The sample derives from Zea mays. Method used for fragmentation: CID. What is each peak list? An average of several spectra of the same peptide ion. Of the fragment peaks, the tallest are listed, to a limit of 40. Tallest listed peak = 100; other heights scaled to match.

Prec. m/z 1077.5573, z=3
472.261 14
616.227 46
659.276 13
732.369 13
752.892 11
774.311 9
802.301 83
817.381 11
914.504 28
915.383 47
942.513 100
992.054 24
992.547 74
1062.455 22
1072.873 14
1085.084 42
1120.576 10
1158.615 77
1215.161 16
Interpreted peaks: 616.227 b5, 774.311 a6, 802.301 b6, 915.383 b7, 942.513 y18++, 992.054 y19++, 1062.455 b8, 1085.084 y20++, 1120.576 y9, 1158.615 y21++, 1215.161 y22++
Ranked matches:
#1 AWDDQWIFWVGPLIGAAIAAAYHQYVLR [probable]
Share of listed intensity explained: 73%